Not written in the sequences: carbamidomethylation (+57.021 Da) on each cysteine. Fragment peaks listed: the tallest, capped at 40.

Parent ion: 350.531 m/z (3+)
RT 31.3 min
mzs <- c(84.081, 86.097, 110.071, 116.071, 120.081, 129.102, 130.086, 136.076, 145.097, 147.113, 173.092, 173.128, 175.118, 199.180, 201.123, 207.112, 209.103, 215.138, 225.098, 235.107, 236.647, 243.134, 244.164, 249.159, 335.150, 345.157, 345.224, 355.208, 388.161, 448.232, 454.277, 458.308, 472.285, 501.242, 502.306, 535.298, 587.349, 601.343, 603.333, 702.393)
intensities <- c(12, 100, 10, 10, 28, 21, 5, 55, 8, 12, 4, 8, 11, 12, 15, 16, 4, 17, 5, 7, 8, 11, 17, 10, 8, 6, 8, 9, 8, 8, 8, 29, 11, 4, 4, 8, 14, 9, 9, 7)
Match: IYATFVHAK (0.99)
Elemental formula: C51H76N12O12; Theoretical neutral mass: 1048.5706 Da; Explained intensity: 61%; Bonds covered: 5 of 8; Source protein: Fatty acid synthase (A0A7M7H896); Protein's organism: Nasonia vitripennis; Measured neutral mass: 1048.571 Da
Matched peaks: 86.10 imm. L/I; 136.08 imm. Y; 120.08 imm. F; 129.10 y1-H2O; 207.11 internal YA-CO; 201.12 y2-NH3; 84.08 imm. K-NH3; 147.11 y1; 110.07 imm. H; 249.16 a2; 601.34 y5; 355.21 y3; 145.10 internal AT-CO; 454.28 y4; 235.11 internal YA; 702.39 y6; 130.09 y1-NH3; 209.10 internal HA; 173.09 internal AT

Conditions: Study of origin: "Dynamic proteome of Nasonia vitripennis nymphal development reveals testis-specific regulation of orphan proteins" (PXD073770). Species of origin: Nasonia vitripennis. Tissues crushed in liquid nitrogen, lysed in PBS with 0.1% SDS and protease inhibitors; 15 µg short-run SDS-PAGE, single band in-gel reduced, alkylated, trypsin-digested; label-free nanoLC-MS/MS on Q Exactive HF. Proteolytic enzyme: trypsin. The instrument in this experiment was Q Exactive HF.